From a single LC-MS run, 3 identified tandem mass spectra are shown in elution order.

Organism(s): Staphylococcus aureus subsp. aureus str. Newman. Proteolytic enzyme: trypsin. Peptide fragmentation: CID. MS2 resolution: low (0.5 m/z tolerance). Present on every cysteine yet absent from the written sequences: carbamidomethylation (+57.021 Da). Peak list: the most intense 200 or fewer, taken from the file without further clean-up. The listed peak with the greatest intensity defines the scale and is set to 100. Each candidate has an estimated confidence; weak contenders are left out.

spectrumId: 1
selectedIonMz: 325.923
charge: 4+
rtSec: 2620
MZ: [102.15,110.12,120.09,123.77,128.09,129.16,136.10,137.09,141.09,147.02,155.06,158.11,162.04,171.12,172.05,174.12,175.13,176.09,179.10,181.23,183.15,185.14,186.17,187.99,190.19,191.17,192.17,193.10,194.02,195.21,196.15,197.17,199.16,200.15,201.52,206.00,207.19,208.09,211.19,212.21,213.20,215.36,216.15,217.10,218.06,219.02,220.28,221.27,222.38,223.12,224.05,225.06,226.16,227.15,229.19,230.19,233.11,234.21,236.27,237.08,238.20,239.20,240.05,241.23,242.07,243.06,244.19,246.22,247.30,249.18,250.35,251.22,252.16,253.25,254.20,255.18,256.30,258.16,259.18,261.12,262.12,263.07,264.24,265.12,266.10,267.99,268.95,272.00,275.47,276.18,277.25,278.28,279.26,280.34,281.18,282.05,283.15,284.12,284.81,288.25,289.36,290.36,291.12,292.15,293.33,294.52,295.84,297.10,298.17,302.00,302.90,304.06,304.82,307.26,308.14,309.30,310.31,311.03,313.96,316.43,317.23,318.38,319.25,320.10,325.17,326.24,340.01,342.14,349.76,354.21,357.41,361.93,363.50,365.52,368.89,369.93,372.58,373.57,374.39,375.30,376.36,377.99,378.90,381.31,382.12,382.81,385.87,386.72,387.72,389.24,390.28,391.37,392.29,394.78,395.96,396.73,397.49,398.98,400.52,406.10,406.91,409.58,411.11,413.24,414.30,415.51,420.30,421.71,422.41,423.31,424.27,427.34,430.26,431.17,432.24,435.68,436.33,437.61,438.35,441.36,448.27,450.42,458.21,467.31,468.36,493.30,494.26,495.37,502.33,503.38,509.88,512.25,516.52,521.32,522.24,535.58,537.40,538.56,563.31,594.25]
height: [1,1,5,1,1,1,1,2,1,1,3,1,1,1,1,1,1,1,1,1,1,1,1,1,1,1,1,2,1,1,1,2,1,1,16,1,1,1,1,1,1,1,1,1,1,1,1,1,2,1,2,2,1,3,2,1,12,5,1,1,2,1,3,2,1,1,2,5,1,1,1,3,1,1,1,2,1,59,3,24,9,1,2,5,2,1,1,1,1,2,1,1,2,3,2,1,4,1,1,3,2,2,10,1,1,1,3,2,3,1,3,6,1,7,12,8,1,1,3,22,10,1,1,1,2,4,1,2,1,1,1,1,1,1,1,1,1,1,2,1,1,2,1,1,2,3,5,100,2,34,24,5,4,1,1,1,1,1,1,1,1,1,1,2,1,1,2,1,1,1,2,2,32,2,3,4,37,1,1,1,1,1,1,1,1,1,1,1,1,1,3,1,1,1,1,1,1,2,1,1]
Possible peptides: {"KGPFVDEHLMK": "95%"}
Fragment assignments: 120.09 (imm. F), 258.16 (y6+++), 261.12 (y2-NH3), 283.15 (b3), 291.12 (y7+++), 386.72 (y6++), 430.26 (b4), 431.17 (b4 isotope), 436.33 (y7++)

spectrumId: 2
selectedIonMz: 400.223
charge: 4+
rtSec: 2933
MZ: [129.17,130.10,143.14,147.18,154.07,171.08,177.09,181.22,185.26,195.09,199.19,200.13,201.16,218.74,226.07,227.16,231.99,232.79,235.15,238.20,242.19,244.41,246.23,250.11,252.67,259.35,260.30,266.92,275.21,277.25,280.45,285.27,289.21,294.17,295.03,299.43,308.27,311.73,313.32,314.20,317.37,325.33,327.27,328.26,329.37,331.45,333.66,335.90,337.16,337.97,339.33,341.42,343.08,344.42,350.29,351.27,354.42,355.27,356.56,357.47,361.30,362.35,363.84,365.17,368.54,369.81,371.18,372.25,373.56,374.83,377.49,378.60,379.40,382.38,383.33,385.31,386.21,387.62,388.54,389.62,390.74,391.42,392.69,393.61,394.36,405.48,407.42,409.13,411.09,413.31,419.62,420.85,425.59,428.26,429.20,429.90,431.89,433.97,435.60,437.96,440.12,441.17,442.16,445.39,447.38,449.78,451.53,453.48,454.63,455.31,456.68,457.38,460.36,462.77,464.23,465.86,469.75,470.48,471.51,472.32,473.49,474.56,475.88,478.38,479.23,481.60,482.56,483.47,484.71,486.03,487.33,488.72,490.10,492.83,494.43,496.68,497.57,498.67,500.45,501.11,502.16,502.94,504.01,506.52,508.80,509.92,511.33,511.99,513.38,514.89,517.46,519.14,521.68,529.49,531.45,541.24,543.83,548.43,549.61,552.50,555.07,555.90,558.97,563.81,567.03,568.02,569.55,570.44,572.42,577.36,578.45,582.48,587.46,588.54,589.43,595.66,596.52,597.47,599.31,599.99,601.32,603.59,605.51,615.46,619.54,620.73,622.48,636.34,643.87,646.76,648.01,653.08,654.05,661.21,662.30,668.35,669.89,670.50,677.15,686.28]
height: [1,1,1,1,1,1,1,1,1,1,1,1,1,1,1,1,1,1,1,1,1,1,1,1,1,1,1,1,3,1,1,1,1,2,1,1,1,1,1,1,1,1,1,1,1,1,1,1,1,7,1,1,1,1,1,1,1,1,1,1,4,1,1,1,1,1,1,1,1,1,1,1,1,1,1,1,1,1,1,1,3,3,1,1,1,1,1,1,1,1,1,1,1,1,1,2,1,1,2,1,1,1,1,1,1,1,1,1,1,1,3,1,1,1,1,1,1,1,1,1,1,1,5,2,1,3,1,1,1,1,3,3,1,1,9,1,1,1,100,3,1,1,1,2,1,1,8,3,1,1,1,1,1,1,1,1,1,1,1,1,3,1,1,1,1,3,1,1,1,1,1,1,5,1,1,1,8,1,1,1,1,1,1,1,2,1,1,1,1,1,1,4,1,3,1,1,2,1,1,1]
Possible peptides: {"VGHIGLYRDPETLK": "99%"}
Fragment assignments: 361.30 (y3), 362.35 (y3 isotope), 494.43 (y13-H2O+++), 500.45 (y13+++), 511.33 (y8++), 555.07 (b10++), 568.02 (y9++), 596.52 (y10++), 653.08 (y11++)

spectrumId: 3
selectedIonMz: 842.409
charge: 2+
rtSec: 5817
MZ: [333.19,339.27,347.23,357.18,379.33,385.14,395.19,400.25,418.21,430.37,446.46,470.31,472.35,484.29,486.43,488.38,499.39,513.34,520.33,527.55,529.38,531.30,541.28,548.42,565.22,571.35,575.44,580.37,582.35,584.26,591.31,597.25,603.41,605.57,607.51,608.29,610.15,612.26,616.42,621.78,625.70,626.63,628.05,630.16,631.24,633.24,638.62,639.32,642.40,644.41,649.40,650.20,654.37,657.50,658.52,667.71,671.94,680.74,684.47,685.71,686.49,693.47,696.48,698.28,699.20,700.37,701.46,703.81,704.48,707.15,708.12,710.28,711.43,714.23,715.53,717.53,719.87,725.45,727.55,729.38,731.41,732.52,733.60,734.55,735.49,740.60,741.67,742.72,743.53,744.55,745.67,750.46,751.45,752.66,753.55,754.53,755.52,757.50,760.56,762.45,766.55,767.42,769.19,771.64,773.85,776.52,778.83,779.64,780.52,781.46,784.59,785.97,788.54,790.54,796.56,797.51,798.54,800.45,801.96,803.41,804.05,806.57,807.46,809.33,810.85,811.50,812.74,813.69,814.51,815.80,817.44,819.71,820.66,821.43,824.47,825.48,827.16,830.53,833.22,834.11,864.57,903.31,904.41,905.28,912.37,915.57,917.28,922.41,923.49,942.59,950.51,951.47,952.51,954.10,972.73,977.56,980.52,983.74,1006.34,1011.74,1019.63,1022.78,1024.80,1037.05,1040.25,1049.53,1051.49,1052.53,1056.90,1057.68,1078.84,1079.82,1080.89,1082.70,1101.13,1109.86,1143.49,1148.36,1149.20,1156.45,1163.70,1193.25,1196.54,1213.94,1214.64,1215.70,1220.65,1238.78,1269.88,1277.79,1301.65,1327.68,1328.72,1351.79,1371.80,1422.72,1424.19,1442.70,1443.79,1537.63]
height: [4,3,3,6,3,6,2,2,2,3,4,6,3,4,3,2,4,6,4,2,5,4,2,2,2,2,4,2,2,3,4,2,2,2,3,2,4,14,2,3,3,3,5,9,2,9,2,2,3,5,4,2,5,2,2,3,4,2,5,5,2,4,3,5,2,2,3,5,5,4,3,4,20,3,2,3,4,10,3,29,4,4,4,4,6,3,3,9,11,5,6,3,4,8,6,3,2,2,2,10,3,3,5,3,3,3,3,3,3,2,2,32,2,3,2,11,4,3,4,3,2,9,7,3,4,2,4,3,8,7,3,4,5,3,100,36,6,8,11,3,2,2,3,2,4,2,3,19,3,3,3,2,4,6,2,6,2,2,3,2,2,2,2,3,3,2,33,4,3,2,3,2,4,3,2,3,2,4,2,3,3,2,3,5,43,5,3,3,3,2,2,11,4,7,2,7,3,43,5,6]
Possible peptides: {"IKDIYESMEEIADK": "99%"}
Fragment assignments: 333.19 (y3), 339.27 (b3-H2O), 357.18 (b3), 470.31 (b4), 575.44 (y5), 616.42 (b5-NH3), 633.24 (b5), 704.48 (y6), 762.45 (b6), 785.97 (y13++), 817.44 (y7-H2O), 833.22 (precursor-H2O++), 904.41 (y8-H2O), 922.41 (y8), 923.49 (y8 isotope), 980.52 (b8), 1051.49 (y9), 1052.53 (y9 isotope), 1196.54 (y10-H2O), 1214.64 (y10), 1215.70 (y10 isotope), 1327.68 (y11), 1328.72 (y11 isotope), 1422.72 (b12), 1442.70 (y12), 1443.79 (y12 isotope)